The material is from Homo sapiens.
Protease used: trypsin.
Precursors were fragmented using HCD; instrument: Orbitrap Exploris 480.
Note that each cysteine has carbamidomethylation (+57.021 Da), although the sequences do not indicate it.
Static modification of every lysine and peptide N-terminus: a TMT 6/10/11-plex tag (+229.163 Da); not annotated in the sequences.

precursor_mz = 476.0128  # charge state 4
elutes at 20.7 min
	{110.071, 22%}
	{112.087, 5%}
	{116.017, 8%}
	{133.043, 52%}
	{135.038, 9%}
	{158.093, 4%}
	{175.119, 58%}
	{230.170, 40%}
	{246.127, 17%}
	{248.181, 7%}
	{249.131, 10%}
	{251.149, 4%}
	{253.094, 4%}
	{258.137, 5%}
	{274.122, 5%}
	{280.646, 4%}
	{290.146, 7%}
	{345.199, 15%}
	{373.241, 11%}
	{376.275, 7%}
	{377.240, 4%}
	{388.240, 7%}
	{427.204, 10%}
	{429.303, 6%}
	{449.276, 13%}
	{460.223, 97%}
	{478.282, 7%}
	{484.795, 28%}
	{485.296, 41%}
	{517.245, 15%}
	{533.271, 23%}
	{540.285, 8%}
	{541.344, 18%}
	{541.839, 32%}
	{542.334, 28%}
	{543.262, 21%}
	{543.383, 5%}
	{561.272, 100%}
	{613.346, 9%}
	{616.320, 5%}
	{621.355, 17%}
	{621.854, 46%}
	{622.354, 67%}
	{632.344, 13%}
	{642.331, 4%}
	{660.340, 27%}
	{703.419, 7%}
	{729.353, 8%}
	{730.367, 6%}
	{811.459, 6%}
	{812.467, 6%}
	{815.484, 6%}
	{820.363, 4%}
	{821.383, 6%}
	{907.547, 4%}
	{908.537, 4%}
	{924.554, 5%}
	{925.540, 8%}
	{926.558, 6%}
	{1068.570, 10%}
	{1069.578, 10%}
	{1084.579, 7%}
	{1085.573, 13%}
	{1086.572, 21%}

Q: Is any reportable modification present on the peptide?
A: None.

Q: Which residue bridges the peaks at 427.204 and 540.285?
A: The observed gap, 113.081, agrees with the residue mass of leucine or isoleucine (L/I), 113.084.

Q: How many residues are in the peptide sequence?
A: 12 residues long.

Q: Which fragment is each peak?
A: 561.272 is b3, 460.223 is b2, 175.119 is y1, 133.043 is C(cam) immonium, 230.170 is tag ion, 484.795 is y6++, 660.340 is b4, 533.271 is a3, 110.071 is H immonium, 543.262 is b3-H2O, 621.355 is y8++, 246.127 is internal-CL-CO, 345.199 is b1, 632.344 is a4, 449.276 is y5++, 427.204 is y3, 540.285 is y4, 290.146 is y2, 429.303 is internal-AK, 274.122 is internal-CL, 112.087 is R-NH3 immonium, 820.363 is b5, 253.094 is internal-HD, 158.093 is y1-NH3, 642.331 is b4-H2O, 251.149 is internal-LH

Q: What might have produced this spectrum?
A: DDTVCLAKLHDR (confidence 99%)

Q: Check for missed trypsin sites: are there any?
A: Missed sites: 1, after K8.

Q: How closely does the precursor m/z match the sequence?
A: With a calculated m/z of 476.0133, the error comes to -1.1 ppm.

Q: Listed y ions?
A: y1, y2, y3, y4, y5, y6 and y8.

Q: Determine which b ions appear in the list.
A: b1, b2, b3, b4 and b5.